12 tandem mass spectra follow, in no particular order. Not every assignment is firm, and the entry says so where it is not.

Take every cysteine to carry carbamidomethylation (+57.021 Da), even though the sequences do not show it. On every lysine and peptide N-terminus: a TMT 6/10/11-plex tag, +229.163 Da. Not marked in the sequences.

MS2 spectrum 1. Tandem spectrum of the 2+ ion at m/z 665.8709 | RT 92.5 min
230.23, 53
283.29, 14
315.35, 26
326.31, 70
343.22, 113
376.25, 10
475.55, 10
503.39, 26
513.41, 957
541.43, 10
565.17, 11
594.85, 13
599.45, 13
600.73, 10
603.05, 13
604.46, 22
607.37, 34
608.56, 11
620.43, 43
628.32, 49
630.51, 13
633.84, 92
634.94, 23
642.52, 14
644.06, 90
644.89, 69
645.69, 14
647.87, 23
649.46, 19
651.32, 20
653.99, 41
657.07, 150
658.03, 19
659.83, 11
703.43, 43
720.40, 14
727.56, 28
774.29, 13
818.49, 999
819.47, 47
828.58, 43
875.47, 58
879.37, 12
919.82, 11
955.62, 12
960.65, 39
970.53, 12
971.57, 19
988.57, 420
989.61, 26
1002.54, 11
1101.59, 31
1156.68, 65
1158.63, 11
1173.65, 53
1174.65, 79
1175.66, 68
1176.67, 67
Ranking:
  ICTVDGIPAR (prob. 0.99)
Assigned peaks:
513.41,y5
628.32,y6
727.56,y7
828.58,y8
988.57,y9
503.39,b2
604.46,b3
703.43,b4
818.49,b5
875.47,b6
1156.68,b9
326.31,y3-NH3
315.35,a1
960.65,a7
343.22,y3 or b1
657.07,precursor-H2O++
819.47,b5 13C
989.61,y9 13C

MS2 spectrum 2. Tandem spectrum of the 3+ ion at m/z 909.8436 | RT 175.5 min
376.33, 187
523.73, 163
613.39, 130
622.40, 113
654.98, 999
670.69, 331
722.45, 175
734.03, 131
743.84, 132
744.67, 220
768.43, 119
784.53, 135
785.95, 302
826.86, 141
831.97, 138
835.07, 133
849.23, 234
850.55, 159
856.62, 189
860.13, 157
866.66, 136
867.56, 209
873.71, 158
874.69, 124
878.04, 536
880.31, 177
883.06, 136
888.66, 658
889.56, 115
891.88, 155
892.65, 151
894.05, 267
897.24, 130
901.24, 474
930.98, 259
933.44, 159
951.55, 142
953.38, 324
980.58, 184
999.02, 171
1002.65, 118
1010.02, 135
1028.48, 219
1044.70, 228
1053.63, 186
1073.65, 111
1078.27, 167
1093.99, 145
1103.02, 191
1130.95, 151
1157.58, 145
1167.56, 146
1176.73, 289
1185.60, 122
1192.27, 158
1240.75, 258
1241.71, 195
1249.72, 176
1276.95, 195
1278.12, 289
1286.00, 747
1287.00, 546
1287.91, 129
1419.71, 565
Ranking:
  DNNGTALLEFDKELSVFK (prob. 0.99)
Assigned peaks:
376.33,y1
622.40,y3
951.55,y6
654.98,y7++
785.95,y9++
850.55,y10++
999.02,y13++
1078.27,y15++
1192.27,y17++
1028.48,b8
1157.58,b9
1419.71,b11
888.66,b12++
953.38,b13++
1010.02,b14++
1053.63,b15++
1103.02,b16++
1176.73,b17++
613.39,b4-NH3
1044.70,b15-H2O++

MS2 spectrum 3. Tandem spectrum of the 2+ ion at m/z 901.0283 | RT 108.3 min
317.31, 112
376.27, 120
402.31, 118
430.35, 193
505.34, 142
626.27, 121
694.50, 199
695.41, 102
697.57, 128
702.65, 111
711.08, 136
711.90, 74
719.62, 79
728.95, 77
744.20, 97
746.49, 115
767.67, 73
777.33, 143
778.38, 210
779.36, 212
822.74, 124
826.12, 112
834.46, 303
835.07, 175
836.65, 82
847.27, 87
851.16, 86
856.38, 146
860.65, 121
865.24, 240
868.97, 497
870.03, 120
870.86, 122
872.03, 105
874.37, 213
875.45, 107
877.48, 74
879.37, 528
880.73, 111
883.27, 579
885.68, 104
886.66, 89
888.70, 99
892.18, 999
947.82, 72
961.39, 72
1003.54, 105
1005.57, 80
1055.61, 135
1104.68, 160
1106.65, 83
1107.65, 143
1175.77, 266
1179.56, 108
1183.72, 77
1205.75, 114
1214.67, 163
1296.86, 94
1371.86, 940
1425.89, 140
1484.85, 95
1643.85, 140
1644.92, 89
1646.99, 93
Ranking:
  SLPVATQEQLEK (prob. 0.99)
Assigned peaks:
376.27,y1
505.34,y2
746.49,y4
1003.54,y6
1104.68,y7
1175.77,y8
1371.86,y10
1484.85,y11
317.31,b1
430.35,b2
697.57,b5
1055.61,b8
1183.72,b9
1296.86,b10
1425.89,b11
402.31,a2
892.18,precursor-H2O++

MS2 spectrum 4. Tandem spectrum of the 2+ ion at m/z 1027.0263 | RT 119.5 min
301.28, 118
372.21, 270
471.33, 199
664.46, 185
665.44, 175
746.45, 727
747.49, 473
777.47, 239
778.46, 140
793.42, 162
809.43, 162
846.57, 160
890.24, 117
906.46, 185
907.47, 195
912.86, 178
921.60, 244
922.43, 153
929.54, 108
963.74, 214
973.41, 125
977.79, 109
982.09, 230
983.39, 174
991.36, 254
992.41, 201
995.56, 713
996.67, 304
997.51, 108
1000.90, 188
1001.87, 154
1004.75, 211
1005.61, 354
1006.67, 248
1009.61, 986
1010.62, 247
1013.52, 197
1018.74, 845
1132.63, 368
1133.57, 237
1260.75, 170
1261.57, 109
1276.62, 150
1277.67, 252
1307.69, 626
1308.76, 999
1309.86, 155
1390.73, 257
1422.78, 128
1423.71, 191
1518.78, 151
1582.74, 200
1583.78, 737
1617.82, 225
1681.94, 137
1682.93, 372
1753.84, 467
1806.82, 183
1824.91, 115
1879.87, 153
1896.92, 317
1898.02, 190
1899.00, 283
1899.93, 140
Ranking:
  AAVCDCILQEQVYVR (prob. 0.99)
Assigned peaks:
664.46,y5
793.42,y6
921.60,y7
1307.69,y10
1422.78,y11
1582.74,y12
1681.94,y13
301.28,b1
372.21,b2
471.33,b3
746.45,b5
906.46,b6
1132.63,b8
1260.75,b9
922.43,y7 13C
1133.57,b8 13C
1261.57,b9 13C

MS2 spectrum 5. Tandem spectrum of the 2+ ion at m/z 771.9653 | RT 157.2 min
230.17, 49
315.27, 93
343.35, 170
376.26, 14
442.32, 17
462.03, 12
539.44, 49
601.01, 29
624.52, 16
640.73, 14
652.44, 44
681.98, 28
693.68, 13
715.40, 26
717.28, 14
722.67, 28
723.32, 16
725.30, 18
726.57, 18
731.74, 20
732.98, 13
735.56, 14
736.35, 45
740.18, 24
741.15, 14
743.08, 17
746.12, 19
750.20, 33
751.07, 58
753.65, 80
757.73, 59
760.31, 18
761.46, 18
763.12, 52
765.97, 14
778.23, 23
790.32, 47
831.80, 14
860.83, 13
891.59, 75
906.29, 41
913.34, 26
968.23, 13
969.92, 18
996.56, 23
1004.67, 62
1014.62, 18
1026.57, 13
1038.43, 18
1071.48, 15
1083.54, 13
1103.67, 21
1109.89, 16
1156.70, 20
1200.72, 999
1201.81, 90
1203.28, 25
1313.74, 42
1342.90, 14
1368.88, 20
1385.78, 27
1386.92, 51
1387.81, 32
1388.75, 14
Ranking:
  LPVLTCTLQLR (prob. 0.99)
Assigned peaks:
891.59,y7
1004.67,y8
1103.67,y9
1200.72,y10
601.01,y10++
343.35,b1
539.44,b3
652.44,b4
753.65,b5
1014.62,b7
1368.88,b10
996.56,b7-H2O
315.27,a1
763.12,precursor-H2O++
1201.81,y10 13C

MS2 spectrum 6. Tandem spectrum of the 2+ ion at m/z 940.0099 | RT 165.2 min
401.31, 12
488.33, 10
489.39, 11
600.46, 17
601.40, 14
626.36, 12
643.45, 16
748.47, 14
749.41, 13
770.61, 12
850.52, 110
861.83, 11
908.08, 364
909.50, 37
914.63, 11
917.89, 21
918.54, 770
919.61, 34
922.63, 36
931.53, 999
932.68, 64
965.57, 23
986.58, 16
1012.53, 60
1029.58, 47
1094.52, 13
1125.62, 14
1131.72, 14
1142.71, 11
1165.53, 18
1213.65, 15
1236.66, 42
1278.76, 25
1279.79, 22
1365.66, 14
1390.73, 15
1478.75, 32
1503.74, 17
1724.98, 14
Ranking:
  NGAEFTDSLISNLLR (prob. 0.90)
Assigned peaks:
1278.76,y11
1012.53,y9-H2O
1279.79,y11 13C

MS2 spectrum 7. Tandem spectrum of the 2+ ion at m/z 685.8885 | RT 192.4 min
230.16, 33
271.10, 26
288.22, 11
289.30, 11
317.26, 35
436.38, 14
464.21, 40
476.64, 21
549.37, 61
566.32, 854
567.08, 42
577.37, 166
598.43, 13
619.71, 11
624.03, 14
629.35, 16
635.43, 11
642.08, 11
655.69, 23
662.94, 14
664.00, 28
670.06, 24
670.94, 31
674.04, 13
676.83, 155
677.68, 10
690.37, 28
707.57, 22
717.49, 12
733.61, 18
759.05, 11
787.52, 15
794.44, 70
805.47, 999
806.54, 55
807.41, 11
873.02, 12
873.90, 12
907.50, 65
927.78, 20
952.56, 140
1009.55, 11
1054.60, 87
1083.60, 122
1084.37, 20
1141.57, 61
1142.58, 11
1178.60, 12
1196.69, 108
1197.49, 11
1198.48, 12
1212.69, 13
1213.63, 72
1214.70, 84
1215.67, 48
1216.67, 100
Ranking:
  SFILDFMLR (prob. 0.70)
  SFLLDFMLR (prob. 0.30)
Assigned peaks, taking the likeliest candidate:
288.22,y2
566.32,y4
794.44,y6
907.50,y7
1054.60,y8
317.26,b1
464.21,b2
577.37,b3
690.37,b4
805.47,b5
952.56,b6
1083.60,b7
1196.69,b8
271.10,y2-NH3
676.83,precursor-H2O++
806.54,b5 13C

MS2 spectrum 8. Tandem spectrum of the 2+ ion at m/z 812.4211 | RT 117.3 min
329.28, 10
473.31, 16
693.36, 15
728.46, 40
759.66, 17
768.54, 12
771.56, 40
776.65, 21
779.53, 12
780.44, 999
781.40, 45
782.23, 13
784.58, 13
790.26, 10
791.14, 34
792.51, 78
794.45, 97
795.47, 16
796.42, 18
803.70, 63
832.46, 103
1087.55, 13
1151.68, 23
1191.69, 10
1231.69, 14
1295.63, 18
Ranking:
  VGSPFDLM[Oxidation]VSGNR (prob. 0.90)
Assigned peaks:
792.51,y7
1151.68,y10
473.31,b3
832.46,b6
1191.69,b9
803.70,precursor-H2O++

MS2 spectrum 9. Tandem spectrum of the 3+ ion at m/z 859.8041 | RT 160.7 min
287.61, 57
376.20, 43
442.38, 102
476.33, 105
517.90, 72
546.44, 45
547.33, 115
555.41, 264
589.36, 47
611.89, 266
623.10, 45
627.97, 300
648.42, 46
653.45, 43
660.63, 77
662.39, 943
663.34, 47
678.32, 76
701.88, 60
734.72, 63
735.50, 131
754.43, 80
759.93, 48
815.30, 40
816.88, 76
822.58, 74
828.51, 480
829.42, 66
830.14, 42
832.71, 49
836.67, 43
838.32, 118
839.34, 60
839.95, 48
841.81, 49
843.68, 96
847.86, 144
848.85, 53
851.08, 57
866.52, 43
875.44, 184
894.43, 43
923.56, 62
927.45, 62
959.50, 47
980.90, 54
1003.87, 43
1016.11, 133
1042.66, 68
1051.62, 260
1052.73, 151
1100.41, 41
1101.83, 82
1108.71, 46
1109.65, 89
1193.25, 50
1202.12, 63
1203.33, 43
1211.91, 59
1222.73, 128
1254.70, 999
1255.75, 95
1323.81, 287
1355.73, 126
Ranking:
  VLPPVSTEGLTPDDVPALADSVR (prob. 0.99)
Assigned peaks:
476.33,y4
547.33,y5
828.51,y8
927.45,y9
1254.70,y12
627.97,y12++
1355.73,y13
678.32,y13++
442.38,b2
735.50,b5
822.58,b6
923.56,b7
1109.65,b9
555.41,b9++
1222.73,b10
611.89,b10++
1323.81,b11
662.39,b11++
875.44,b15++
959.50,b17++
1016.11,b18++
1051.62,b19++
1202.12,b22++
653.45,b11-H2O++
866.52,b15-H2O++
1193.25,b22-H2O++
829.42,y8 13C
1255.75,y12 13C

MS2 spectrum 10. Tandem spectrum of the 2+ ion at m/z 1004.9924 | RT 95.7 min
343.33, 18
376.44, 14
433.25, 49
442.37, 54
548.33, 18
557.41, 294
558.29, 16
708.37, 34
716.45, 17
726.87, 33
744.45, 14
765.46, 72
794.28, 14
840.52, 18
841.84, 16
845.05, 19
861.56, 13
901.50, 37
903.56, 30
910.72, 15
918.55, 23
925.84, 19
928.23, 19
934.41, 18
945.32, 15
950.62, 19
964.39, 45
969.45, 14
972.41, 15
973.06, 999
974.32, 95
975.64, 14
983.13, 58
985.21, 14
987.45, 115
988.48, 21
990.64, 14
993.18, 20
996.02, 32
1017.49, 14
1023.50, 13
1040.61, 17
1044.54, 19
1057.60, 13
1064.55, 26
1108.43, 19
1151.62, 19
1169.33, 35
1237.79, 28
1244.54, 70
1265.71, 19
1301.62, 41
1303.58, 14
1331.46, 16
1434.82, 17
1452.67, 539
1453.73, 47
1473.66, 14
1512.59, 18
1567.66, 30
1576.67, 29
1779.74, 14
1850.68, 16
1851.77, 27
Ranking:
  LVDPGEECDCGTAK (prob. 0.95)
Assigned peaks:
765.46,y5
1452.67,y11
726.87,y11++
1567.66,y12
442.37,b2
557.41,b3
1244.54,b9
996.02,precursor-H2O++
558.29,b3 13C
1453.73,y11 13C

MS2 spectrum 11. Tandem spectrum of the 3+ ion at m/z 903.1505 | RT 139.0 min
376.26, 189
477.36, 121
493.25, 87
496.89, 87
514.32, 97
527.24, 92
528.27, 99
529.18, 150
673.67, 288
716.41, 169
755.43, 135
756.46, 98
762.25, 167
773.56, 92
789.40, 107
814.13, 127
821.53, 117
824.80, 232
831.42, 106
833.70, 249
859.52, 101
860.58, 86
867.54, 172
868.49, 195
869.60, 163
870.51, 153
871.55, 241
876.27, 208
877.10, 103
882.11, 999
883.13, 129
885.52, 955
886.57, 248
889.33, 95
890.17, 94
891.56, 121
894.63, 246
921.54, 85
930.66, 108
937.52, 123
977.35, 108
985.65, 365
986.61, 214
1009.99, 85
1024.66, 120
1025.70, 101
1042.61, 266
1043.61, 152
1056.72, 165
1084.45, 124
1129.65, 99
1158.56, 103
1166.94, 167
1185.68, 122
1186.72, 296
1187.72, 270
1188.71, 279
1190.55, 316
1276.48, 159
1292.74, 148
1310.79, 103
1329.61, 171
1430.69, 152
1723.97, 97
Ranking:
  VPDVDISSPGINVEAPDIHM[Oxidation]K (prob. 0.99)
Assigned peaks:
376.26,y1
773.56,y4
985.65,y6
1056.72,y7
1185.68,y8
833.70,y13++
977.35,y16++
1190.55,y20++
755.43,b5
868.49,b6
1042.61,b8
762.25,b13++
1166.94,b20++
871.55,y5-NH3
937.52,b7-H2O
1024.66,b18++ or b8-H2O
1084.45,y18++ or b19-H2O++
986.61,y6 13C
1043.61,b8 13C

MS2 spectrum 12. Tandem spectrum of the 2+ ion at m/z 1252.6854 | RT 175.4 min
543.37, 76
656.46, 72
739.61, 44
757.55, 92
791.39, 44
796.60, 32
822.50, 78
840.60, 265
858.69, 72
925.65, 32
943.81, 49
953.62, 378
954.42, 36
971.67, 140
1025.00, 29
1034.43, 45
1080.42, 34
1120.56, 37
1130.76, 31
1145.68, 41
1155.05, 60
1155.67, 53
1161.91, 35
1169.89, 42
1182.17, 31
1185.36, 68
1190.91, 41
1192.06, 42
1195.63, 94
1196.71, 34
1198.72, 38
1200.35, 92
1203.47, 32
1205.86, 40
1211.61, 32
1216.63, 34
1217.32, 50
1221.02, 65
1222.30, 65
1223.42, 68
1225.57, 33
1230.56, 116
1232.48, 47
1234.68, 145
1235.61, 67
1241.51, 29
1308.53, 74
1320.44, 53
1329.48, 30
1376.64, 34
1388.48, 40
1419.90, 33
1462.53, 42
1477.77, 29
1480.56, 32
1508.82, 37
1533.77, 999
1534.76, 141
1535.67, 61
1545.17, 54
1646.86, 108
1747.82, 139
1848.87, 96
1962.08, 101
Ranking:
  SLLLTTIPQIGSMEWSETLR (prob. 0.90)
Assigned peaks:
791.39,y6
1195.63,y10
1533.77,y13
1646.86,y14
1747.82,y15
1848.87,y16
1962.08,y17
543.37,b3
656.46,b4
757.55,b5
858.69,b6
971.67,b7
1034.43,y8-NH3
1120.56,y9-H2O
739.61,b5-H2O
840.60,b6-H2O
953.62,b7-H2O
943.81,a7
954.42,b7-H2O 13C
1534.76,y13 13C

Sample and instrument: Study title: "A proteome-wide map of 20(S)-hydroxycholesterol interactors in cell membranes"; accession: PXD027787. Taxonomy: Mus musculus. A biotinylated, photoreactive chemoproteomics probe mimicking the osteogenic oxysterol 20(S)-hydroxycholesterol was used to map its protein interactors in membranes of living mouse fibroblasts. Probe pulldowns with competition by 20(S)-hydroxycholesterol and related sterols were quantified by TMT multiplexing or label-free analysis. Biotinylated probe pulldowns from NIH3T3 cell lysates; on-bead reduction, alkylation and trypsin digestion; C18 stage-tip desalting; TMT6/TMT10 labelling or label-free; Orbitrap Eclipse with real-time search and Q Exactive HF. Recorded for this sample: strain: NIH3T3; material: cell lysate; extract: biotinylated 20(S)-hydroxycholesterol probe pulldown; method: TMT6plex labelling, real-time search. The proteins underwent trypsin digestion. Fragmentation was carried out by CID. MS2 resolution: low (0.5 m/z tolerance).